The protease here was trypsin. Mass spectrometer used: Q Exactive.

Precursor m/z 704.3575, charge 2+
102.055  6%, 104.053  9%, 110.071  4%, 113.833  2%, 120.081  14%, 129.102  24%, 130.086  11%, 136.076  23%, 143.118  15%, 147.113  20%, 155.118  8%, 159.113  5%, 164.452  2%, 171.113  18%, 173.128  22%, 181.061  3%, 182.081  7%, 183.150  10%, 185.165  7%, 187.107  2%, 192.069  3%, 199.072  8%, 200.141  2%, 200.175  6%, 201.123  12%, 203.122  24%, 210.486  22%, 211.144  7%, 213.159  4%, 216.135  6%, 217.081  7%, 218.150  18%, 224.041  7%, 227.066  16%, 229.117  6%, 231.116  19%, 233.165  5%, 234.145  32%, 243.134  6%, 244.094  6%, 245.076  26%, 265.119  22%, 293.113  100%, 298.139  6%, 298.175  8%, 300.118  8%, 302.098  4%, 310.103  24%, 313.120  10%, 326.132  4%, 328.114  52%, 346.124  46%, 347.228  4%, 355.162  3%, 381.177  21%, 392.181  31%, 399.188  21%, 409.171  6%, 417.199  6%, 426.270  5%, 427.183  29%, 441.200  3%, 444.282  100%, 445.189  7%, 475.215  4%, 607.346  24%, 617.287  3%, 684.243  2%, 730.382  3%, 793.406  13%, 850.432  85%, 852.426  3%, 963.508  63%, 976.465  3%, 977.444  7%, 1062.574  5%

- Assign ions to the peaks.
  102.055 (a1), 129.102 (y1-H2O), 130.086 (y1-NH3), 136.076 (Y immonium), 143.118 (int LG-CO), 147.113 (y1), 171.113 (int LG), 173.128 (int TV-CO), 183.150 (int PI-CO), 185.165 (int VL-CO), 201.123 (int TV), 211.144 (int PI), 213.159 (int VL), 216.135 (y2-H2O), 217.081 (a2), 227.066 (b2-H2O), 234.145 (y2), 244.094 (int GGE), 245.076 (b2), 265.119 (int EY-CO), 293.113 (int EY), 298.175 (int PIS), 328.114 (b3-H2O), 346.124 (b3), 347.228 (y3), 417.199 (y8-NH3^2), 426.270 (y4-H2O), 427.183 (b4-H2O), 444.282 (y4), 445.189 (b4), 607.346 (y5), 793.406 (y7), 850.432 (y8), 963.508 (y9), 1062.574 (y10)

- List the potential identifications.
  1) EDTVLGGEYPISK | 90%